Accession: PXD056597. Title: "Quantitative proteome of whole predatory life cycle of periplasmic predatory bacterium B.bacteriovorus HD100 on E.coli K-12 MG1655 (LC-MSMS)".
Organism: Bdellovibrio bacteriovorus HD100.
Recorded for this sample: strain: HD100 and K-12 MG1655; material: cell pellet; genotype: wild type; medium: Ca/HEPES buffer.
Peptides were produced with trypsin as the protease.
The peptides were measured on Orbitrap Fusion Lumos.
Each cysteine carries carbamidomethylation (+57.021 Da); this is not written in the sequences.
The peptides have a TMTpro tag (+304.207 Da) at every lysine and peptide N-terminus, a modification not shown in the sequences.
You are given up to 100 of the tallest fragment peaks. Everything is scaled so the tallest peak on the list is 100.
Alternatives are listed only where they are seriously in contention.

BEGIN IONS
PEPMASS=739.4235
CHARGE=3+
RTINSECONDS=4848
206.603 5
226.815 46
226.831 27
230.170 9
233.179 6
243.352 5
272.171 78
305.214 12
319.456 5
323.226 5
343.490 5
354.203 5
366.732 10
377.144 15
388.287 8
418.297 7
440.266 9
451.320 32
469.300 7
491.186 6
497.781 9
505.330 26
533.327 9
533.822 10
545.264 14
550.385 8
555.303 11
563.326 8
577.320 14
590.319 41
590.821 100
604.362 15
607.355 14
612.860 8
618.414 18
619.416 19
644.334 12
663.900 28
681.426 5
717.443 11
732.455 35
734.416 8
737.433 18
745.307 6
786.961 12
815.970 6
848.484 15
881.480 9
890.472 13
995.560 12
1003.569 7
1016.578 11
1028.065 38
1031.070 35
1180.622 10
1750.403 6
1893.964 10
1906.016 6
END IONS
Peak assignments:
- y2, 272.17
- y5, 545.26
- y6, 644.33
- y8, 890.47
- b3 2+, 469.30
- b4 2+, 533.82
- b5 2+, 607.36
- b6 2+, 663.90
- b7 2+, 737.43
- b8 2+, 786.96
- intact tag, 305.21
Rank 1: KAEEFLFVVGSEPR 0.99
PTMs: only the fixed ones; Calculated monoisotopic mass: 2215.2498 Da; Precursor error: -0.5 ppm; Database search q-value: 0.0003; Measured neutral mass: 2215.249 Da